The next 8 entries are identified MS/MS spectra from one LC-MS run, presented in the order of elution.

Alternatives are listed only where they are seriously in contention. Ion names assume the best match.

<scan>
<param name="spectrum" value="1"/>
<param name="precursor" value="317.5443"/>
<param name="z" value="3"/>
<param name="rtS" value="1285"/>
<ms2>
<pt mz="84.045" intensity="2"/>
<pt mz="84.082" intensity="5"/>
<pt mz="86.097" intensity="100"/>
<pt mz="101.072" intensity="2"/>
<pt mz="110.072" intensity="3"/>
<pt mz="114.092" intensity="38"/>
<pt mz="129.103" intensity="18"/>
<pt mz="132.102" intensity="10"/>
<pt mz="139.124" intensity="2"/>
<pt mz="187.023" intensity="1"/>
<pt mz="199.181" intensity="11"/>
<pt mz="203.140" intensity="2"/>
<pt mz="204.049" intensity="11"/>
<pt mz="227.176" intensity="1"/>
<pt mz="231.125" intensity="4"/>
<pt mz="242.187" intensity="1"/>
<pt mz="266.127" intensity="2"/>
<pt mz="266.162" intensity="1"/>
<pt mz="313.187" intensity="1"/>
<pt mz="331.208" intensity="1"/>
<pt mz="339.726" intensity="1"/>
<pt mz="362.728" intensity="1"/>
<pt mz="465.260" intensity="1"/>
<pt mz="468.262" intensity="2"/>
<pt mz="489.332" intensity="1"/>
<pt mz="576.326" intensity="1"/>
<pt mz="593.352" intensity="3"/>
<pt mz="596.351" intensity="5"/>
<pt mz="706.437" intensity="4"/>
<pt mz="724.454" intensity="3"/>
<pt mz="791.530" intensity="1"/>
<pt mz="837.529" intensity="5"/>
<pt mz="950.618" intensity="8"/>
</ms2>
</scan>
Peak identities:
* 132.102 = y1
* 203.140 = y2
* 468.262 = y4
* 596.351 = y5
* 724.454 = y6
* 362.728 = y6 2+
* 837.529 = y7
* 227.176 = b2
* 242.187 = b4 2+
* 114.092 = y1-H2O
* 313.187 = y3-H2O
* 199.181 = a2
* 950.618 = precursor
* 266.127 = HQ internal
* 266.162 = KH internal
* 465.260 = KHQA internal
* 84.045 = Q-NH3 immonium
* 84.082 = K-NH3 immonium
* 86.097 = L/I immonium
* 101.072 = Q immonium
* 110.072 = H immonium
Match: LLKKHQAL (very high)
Precursor mass error: +4.0 ppm | Protein's organism: Homo sapiens | Measured neutral mass: 949.611 Da | Residues the ladder does not order: H5-Q6

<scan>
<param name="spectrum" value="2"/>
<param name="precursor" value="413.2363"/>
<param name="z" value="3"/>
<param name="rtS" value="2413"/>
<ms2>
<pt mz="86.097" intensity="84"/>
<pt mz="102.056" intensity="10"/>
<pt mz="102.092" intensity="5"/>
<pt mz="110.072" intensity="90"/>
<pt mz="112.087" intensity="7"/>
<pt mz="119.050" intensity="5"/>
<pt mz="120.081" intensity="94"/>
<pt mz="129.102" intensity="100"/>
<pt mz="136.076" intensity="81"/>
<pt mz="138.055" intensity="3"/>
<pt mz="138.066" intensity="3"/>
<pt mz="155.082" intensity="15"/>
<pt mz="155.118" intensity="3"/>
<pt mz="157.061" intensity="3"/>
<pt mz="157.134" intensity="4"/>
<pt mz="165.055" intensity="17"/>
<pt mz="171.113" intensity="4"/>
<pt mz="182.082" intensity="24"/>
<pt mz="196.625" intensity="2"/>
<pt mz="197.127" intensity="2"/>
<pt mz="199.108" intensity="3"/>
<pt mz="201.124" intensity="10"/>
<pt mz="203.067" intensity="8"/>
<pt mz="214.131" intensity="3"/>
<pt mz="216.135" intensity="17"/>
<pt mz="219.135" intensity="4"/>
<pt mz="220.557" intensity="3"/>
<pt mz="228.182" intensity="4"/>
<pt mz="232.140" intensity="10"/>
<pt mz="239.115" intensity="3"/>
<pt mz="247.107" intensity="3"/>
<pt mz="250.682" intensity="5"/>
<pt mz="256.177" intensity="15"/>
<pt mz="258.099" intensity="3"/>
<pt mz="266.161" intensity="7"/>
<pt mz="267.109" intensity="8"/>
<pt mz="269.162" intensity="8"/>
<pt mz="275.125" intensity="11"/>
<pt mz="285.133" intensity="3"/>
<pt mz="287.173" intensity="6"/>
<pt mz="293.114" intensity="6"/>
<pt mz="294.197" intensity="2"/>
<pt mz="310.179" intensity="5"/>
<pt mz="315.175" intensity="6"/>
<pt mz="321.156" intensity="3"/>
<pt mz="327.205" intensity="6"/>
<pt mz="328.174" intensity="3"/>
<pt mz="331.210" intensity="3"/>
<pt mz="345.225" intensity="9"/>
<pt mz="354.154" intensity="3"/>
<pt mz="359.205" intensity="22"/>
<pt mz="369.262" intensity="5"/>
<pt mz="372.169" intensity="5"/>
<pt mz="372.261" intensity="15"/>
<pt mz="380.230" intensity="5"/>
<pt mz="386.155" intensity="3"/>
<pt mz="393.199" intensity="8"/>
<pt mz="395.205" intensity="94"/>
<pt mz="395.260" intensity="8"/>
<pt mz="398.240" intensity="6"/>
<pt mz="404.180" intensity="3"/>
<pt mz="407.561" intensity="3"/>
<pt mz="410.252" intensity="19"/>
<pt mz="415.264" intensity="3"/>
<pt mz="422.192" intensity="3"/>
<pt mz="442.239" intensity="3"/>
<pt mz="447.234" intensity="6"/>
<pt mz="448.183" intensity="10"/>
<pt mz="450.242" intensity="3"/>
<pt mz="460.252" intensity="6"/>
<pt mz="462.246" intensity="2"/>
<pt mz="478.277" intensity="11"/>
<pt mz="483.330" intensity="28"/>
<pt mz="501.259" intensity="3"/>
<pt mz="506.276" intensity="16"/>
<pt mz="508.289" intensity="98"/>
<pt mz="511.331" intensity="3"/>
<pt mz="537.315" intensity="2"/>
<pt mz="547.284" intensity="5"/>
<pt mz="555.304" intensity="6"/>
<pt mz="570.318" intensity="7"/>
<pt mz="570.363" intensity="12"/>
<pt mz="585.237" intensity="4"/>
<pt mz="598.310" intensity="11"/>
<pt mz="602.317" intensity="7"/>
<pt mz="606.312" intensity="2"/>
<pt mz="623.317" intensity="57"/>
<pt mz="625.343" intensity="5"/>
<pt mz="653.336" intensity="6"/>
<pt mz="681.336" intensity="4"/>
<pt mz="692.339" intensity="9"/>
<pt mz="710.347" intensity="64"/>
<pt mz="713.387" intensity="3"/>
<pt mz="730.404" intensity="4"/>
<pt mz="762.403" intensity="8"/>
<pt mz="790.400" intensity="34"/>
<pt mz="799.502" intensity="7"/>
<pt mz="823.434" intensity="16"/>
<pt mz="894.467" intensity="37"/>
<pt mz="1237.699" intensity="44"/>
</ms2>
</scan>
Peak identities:
* 182.082 = y1
* 395.205 = y3
* 508.289 = y4
* 623.317 = y5
* 710.347 = y6
* 823.434 = y7
* 894.467 = y8
* 555.304 = y10 2+
* 216.135 = b2
* 415.264 = b4
* 730.404 = b7
* 321.156 = y2-NH3
* 692.339 = y6-H2O
* 199.108 = b2-NH3
* 327.205 = b3-NH3
* 398.240 = b4-NH3
* 511.331 = b5-NH3
* 713.387 = b7-NH3
* 407.561 = precursor-NH3 3+
* 1237.699 = precursor
* 171.113 = LG internal
* 201.124 = LS internal
* 203.067 = SD internal
* 214.131 = GR internal
* 269.162 = SKA-H2O internal
* 287.173 = SKA internal
* 442.239 = DLGR internal
* 86.097 = L/I immonium
* 112.087 = R-NH3 immonium
* 136.076 = Y immonium
Match: KSKALSDLGRY (very high)
Precursor mass error: +3.6 ppm | Protein's organism: Homo sapiens | Measured neutral mass: 1236.687 Da | Residues the ladder does not order: G9-R10
Probably mixed in: RTTFFHHEY (3+, m/z 413.20): b3 359.205, y3 448.183, b4 506.276, b6 790.400

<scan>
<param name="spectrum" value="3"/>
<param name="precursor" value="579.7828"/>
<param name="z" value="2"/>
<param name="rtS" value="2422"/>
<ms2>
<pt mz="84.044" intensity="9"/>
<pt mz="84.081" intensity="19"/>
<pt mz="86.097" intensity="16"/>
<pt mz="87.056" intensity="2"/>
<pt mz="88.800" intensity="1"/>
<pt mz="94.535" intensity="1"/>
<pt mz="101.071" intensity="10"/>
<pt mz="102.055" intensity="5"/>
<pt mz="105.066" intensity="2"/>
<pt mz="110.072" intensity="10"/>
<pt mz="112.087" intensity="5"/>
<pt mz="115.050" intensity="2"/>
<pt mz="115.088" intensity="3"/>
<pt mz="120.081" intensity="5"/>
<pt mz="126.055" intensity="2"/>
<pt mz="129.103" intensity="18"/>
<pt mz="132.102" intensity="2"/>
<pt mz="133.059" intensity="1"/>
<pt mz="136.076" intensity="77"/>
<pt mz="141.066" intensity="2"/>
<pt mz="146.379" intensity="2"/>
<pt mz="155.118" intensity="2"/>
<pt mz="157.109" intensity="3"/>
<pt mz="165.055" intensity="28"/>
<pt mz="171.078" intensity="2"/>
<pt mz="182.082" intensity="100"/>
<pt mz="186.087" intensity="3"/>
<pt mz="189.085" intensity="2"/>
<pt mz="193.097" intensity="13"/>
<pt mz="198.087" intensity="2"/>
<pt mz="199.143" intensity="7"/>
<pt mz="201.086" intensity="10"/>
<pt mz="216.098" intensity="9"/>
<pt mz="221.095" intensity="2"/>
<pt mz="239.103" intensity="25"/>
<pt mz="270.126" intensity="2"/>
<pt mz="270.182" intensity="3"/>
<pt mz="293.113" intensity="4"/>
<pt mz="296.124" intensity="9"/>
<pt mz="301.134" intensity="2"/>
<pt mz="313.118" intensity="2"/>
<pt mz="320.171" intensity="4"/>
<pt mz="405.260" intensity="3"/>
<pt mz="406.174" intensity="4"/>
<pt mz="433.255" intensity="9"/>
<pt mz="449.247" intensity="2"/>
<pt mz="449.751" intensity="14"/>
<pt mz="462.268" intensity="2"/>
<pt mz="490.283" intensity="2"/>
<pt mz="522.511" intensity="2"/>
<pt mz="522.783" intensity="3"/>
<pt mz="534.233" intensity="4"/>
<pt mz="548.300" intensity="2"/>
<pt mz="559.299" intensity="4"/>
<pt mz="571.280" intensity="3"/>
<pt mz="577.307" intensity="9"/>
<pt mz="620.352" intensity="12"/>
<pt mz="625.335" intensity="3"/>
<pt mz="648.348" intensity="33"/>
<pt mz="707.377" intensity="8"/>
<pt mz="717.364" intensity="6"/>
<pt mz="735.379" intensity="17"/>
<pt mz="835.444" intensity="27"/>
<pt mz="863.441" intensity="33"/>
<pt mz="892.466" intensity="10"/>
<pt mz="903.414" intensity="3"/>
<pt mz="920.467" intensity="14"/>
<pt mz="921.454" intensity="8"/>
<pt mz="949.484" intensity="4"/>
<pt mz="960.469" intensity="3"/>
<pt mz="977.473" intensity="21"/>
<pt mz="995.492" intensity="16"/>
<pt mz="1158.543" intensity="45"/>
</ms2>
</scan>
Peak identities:
* 182.082 = y1
* 239.103 = y2
* 296.124 = y3
* 320.171 = b2
* 433.255 = b3
* 490.283 = b4
* 577.307 = b5
* 648.348 = b6
* 735.379 = b7
* 863.441 = b8
* 920.467 = b9
* 977.473 = b10
* 406.174 = y4-H2O
* 559.299 = b5-H2O
* 717.364 = b7-H2O
* 960.469 = b10-NH3
* 405.260 = a3
* 620.352 = a6
* 835.444 = a8
* 892.466 = a9
* 949.484 = a10
* 87.056 = GG-CO internal
* 115.050 = GG internal
* 186.087 = QG internal
* 198.087 = SQ-H2O internal
* 216.098 = SQ internal
* 84.044 = Q-NH3 immonium
* 86.097 = L/I immonium
* 101.071 = Q immonium
* 112.087 = R-NH3 immonium
* 136.076 = Y immonium
Match: RYLGSASQGGY (very high)
Precursor mass error: +3.9 ppm | Protein's organism: Homo sapiens | Measured neutral mass: 1157.551 Da | Residues the ladder does not order: R1-Y2

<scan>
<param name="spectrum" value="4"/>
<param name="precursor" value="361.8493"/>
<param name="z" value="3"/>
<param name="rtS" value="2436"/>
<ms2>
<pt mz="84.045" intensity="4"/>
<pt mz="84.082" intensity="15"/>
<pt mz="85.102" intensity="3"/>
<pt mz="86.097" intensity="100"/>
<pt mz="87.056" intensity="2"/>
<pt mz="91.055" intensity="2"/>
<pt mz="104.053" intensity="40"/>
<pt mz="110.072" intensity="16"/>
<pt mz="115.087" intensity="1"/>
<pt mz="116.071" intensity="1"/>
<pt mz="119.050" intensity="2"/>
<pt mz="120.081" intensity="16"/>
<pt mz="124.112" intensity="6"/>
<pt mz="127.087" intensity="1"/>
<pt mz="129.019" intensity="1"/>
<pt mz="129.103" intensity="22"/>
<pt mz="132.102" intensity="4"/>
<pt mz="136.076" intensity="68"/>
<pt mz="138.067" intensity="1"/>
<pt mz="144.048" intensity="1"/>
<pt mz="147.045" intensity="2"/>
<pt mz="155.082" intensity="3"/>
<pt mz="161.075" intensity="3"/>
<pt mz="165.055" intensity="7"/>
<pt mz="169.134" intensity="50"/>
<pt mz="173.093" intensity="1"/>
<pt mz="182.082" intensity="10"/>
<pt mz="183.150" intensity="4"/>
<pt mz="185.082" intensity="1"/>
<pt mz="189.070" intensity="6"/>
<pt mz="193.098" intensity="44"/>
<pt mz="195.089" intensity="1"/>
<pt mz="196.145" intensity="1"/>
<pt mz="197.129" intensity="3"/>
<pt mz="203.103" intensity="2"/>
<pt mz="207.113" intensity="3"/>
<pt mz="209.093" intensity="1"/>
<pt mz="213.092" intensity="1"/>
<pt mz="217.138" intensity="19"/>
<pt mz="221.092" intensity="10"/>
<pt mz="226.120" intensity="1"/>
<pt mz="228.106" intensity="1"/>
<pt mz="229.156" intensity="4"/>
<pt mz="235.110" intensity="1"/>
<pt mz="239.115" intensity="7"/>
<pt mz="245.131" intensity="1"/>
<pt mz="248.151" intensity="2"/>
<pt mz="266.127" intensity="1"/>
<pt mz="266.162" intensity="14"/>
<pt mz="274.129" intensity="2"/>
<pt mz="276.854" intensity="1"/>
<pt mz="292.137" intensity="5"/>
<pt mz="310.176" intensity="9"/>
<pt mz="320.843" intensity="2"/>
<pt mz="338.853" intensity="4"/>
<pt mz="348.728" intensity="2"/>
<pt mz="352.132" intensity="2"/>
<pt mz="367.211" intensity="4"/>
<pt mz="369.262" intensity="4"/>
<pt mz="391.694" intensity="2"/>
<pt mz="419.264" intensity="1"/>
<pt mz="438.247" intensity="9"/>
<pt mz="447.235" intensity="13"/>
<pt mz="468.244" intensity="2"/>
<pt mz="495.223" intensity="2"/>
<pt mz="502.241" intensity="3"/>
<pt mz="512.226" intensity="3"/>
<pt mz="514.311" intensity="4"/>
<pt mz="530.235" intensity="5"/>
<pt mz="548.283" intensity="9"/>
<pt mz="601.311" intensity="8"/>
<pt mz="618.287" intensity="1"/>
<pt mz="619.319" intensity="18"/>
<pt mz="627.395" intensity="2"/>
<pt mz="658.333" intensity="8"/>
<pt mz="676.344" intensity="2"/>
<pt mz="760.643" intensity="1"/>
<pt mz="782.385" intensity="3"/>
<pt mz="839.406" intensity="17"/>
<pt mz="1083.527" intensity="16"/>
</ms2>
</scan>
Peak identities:
* 182.082 = y1
* 310.176 = y2
* 447.235 = y3
* 548.283 = y4
* 619.319 = y5
* 782.385 = y6
* 391.694 = y6 2+
* 839.406 = y7
* 245.131 = b2
* 601.311 = y5-H2O
* 217.138 = a2
* 1083.527 = precursor
* 155.082 = AT-H2O internal
* 161.075 = MG-CO internal
* 173.093 = AT internal
* 189.070 = MG internal
* 193.098 = GY-CO internal
* 207.113 = YA-CO internal
* 221.092 = GY internal
* 235.110 = YA internal
* 239.115 = TH internal
* 266.162 = HK internal
* 352.132 = MGY internal
* 367.211 = THK internal
* 438.247 = ATHK internal
* 84.082 = K-NH3 immonium
* 86.097 = L/I immonium
* 104.053 = M immonium
* 110.072 = H immonium
* 136.076 = Y immonium
Match: LMGYATHKY (very high)
Precursor mass error: +3.8 ppm | Protein's organism: Homo sapiens | Measured neutral mass: 1082.526 Da | Residues the ladder does not order: L1-M2

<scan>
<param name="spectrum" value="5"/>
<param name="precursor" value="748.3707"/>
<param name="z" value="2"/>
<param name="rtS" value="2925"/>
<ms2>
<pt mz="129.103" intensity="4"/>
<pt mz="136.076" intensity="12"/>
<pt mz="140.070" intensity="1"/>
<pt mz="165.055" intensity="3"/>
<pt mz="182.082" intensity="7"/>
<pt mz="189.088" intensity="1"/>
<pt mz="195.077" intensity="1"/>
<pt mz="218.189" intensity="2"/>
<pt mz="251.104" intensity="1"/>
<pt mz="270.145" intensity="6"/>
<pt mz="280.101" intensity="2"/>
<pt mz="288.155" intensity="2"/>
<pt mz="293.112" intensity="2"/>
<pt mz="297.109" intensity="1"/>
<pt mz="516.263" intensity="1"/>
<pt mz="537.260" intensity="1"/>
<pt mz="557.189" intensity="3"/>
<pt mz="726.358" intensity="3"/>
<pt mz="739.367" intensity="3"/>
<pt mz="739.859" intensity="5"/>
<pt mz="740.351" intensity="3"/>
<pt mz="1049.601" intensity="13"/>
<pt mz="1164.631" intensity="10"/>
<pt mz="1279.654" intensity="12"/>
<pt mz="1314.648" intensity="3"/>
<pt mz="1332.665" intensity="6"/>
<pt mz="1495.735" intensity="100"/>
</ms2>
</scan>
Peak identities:
* 182.082 = y1
* 1049.601 = y8
* 1164.631 = y9
* 1279.654 = y10
* 537.260 = b8 2+
* 1314.648 = b11
* 189.088 = a2
* 739.367 = precursor-H2O 2+
* 739.859 = precursor-NH3 2+
* 1495.735 = precursor
* 136.076 = Y immonium
Match: TDDDRRWKAGLY (high)
Precursor mass error: +3.5 ppm | Protein's organism: Homo sapiens | Measured neutral mass: 1494.727 Da | Residues the ladder does not order: T1-D2, R5-K8, A9-L11

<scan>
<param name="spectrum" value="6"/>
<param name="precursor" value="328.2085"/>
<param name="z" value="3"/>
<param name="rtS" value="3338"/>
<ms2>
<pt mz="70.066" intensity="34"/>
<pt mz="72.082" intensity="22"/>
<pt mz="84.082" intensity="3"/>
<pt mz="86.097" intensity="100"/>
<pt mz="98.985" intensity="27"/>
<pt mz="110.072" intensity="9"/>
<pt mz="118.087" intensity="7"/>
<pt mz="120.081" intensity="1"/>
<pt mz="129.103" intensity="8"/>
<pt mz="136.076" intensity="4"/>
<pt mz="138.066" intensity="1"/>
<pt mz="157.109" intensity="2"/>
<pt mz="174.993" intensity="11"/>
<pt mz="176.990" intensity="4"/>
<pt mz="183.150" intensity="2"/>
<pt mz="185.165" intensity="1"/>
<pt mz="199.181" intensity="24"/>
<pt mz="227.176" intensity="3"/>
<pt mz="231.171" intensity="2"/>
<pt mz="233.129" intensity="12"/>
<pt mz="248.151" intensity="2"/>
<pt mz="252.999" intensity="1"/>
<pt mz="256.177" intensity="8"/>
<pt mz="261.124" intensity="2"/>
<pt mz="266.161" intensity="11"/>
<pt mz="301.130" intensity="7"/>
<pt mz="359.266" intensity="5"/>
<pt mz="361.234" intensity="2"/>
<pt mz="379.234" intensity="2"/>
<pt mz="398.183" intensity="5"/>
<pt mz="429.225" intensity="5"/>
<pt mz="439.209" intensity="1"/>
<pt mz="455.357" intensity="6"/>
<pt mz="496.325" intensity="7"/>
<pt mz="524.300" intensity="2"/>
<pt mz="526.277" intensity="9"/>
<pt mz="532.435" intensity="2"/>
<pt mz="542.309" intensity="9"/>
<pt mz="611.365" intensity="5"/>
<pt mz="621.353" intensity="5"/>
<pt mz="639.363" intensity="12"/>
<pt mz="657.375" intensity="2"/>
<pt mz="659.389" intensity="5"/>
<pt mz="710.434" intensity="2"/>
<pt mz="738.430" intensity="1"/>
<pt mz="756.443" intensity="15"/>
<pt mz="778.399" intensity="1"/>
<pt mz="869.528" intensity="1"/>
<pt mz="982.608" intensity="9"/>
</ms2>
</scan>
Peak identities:
* 118.087 = y1
* 231.171 = y2
* 359.266 = y3
* 496.325 = y4
* 659.389 = y5
* 756.443 = y6
* 869.528 = y7
* 227.176 = b2
* 199.181 = a2
* 982.608 = precursor
* 233.129 = PY-CO internal
* 261.124 = PY internal
* 266.161 = HK internal
* 301.130 = YH internal
* 398.183 = PYH internal
* 429.225 = YHK internal
* 526.277 = PYHK internal
* 542.309 = YHKI internal
* 639.363 = PYHKI internal
* 70.066 = P immonium
* 72.082 = V immonium
* 84.082 = K-NH3 immonium
* 86.097 = L/I immonium
* 110.072 = H immonium
* 136.076 = Y immonium
Match: LLPYHKIV (very high)
Precursor mass error: +2.6 ppm | Protein's organism: Homo sapiens | Measured neutral mass: 981.604 Da | Residues the ladder does not order: none

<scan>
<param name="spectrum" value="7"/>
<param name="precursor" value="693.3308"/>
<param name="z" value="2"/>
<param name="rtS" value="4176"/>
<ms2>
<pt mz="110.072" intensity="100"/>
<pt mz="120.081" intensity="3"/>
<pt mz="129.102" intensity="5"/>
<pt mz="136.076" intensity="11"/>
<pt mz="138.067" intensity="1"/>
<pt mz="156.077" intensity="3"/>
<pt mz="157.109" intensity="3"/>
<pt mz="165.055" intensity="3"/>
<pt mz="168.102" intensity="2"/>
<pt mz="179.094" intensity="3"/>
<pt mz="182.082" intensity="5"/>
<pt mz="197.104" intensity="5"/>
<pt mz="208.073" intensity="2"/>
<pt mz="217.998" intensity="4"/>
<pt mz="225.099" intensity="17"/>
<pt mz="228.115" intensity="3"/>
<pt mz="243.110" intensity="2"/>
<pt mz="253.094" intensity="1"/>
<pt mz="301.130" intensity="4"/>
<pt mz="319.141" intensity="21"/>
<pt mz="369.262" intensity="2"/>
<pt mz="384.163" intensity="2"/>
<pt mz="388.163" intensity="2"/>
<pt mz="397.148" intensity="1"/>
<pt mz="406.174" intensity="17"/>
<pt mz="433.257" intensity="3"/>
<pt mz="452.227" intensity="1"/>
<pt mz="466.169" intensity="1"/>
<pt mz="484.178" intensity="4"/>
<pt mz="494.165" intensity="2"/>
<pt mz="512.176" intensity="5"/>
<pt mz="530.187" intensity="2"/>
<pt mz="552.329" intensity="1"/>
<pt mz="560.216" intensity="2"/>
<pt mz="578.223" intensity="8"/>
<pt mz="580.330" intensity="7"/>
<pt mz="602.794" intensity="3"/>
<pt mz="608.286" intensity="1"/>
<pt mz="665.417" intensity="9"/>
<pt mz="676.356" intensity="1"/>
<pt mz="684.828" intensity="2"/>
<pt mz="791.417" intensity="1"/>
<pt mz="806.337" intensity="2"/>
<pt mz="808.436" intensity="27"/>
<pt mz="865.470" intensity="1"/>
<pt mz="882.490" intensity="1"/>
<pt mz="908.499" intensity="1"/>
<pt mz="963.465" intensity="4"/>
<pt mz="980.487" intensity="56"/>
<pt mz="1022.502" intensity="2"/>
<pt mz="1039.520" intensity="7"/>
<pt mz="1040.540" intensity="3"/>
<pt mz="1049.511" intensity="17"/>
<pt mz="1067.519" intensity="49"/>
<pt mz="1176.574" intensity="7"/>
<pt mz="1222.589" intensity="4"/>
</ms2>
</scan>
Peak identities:
* 182.082 = y1
* 319.141 = y2
* 406.174 = y3
* 578.223 = y5
* 806.337 = y7
* 433.257 = b3
* 580.330 = b4
* 808.436 = b6
* 980.487 = b8
* 1067.519 = b9
* 602.794 = b10 2+
* 301.130 = y2-H2O
* 388.163 = y3-H2O
* 560.216 = y5-H2O
* 791.417 = b6-NH3
* 963.465 = b8-NH3
* 1049.511 = b9-H2O
* 552.329 = a4
* 1039.520 = a9
* 197.104 = SH-CO internal
* 225.099 = SH internal
* 397.148 = GDSH internal
* 110.072 = H immonium
* 120.081 = F immonium
* 136.076 = Y immonium
Match: RYLFLDGDSHY (very high)
Precursor mass error: +4.2 ppm | Protein's organism: Homo sapiens | Measured neutral mass: 1384.647 Da | Residues the ladder does not order: R1-L3, L5-D6, G7-D8

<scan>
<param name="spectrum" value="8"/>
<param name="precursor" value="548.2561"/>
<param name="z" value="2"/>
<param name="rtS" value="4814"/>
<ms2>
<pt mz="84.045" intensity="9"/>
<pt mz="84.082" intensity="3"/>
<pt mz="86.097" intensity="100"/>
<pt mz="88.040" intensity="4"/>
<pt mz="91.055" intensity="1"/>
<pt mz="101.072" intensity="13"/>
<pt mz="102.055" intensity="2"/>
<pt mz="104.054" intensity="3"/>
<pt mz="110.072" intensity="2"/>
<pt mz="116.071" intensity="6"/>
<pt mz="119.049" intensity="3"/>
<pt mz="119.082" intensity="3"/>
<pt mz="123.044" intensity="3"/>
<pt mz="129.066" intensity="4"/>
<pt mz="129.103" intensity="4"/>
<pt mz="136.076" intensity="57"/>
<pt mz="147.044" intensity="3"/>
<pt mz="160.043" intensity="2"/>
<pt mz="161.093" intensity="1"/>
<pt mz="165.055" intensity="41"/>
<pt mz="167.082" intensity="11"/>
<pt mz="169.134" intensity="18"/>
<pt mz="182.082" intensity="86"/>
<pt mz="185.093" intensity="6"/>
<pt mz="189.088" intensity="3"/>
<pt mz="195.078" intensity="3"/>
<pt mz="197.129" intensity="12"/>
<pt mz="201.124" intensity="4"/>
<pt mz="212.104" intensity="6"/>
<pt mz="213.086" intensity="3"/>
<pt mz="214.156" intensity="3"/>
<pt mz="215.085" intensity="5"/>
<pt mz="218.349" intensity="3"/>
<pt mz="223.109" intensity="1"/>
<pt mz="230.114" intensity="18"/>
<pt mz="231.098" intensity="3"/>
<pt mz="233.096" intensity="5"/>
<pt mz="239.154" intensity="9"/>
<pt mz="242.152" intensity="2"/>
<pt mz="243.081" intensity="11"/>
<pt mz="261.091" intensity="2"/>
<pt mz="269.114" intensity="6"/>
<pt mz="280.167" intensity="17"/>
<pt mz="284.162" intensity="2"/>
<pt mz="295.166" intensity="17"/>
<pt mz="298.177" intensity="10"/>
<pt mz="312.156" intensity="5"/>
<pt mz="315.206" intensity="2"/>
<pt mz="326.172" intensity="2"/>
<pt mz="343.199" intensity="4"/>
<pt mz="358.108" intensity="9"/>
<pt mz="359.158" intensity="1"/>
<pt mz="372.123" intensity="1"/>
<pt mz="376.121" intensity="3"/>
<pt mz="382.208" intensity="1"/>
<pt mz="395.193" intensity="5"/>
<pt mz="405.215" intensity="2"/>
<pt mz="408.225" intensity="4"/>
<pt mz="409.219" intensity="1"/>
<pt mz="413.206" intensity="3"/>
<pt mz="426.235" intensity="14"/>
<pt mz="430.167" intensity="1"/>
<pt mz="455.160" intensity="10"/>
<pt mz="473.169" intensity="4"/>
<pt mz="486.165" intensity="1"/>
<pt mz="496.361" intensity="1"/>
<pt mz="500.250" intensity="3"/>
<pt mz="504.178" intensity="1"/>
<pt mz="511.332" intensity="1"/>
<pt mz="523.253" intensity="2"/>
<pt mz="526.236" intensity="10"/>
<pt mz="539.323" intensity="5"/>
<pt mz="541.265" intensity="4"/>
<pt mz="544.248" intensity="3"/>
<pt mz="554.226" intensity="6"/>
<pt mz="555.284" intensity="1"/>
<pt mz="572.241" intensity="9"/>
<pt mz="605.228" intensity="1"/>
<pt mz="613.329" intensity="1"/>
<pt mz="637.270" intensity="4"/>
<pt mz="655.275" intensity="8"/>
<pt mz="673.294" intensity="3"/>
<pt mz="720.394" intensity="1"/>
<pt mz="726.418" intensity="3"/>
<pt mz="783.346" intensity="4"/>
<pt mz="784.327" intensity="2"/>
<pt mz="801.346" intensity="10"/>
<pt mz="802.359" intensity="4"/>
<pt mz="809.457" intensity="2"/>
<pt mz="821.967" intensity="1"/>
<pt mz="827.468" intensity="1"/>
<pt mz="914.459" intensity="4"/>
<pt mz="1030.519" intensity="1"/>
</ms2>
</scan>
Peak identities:
* 182.082 = y1
* 295.166 = y2
* 720.394 = y6
* 261.091 = b2
* 376.121 = b3
* 473.169 = b4
* 572.241 = b5
* 673.294 = b6
* 801.346 = b7
* 405.215 = y3-H2O
* 243.081 = b2-H2O
* 358.108 = b3-H2O
* 455.160 = b4-H2O
* 554.226 = b5-H2O
* 655.275 = b6-H2O
* 783.346 = b7-H2O
* 784.327 = b7-NH3
* 102.055 = a1
* 233.096 = a2
* 544.248 = a5
* 169.134 = PV-CO internal
* 185.093 = DP-CO internal
* 197.129 = PV internal
* 201.124 = VT internal
* 212.104 = TQ-H2O internal
* 213.086 = DP internal
* 214.156 = QL-CO internal
* 230.114 = TQ internal
* 242.152 = QL internal
* 280.167 = PVT-H2O internal
* 298.177 = PVT internal
* 312.156 = DPV internal
* 343.199 = TQL internal
* 413.206 = DPVT internal
* 426.235 = PVTQ internal
* 539.323 = PVTQL internal
* 84.045 = E-H2O immonium
* 86.097 = L/I immonium
* 88.040 = D immonium
* 101.072 = Q immonium
* 104.054 = M immonium
* 136.076 = Y immonium
Match: EMDPVTQLY (very high)
Precursor mass error: +2.0 ppm | Protein's organism: Homo sapiens | Measured neutral mass: 1094.498 Da | Residues the ladder does not order: E1-M2

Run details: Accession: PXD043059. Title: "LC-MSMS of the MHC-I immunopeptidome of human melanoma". Sample species: Homo sapiens. Sample conditions: extract: MHC class I immunoprecipitated peptides. Digestion enzyme: none used. The instrument was orbitrap.